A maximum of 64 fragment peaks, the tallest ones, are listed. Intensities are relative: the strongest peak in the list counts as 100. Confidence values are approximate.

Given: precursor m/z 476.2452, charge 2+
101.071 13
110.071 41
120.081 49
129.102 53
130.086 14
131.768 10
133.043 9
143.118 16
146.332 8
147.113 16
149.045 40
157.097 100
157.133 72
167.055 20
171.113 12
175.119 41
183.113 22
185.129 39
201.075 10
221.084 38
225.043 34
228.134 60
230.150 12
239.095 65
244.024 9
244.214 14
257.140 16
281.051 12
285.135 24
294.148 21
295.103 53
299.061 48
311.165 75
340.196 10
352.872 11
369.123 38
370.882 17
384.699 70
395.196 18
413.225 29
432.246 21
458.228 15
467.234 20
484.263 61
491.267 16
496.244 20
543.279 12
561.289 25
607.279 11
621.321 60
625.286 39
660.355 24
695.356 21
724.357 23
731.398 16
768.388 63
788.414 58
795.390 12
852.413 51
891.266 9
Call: VGAVETTM[Oxidation]K
Est. probability: 99%
Theoretical neutral mass: 950.4743 Da; Precursor error: +1.6 ppm; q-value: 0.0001; From protein: Phosducin-like protein (EHI_104470, C4LZ58); Taxon: Entamoeba histolytica; Measured neutral mass: 950.476 Da
Peaks accounted for: a2 (129.102); y1-17 (130.086); y1 (147.113); b2 (157.097); b3 (228.134); y2-64 (230.150); y2 (294.148); y3 (395.196); y4-64 (432.246); precursor-18(2+) (467.234); y4 (496.244); y5-64 (561.289); y5-18 (607.279); y5 (625.286); y6-64 (660.355); y6 (724.357); y7-64 (731.398); y8-64 (788.414); y7 (795.390); y8 (852.413)

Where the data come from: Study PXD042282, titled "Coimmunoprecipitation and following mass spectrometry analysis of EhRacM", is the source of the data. Organism: Entamoeba histolytica HM-1:IMSS. Recorded for this sample: strain: HM-1:IMSS; material: trophozoites; genotype: empty vector (pEhEx-HA mock); treatment: DSP crosslinking; medium: BIS medium; extract: anti-HA co-immunoprecipitation eluate. Proteins were digested with trypsin. The data come from Orbitrap Fusion Lumos.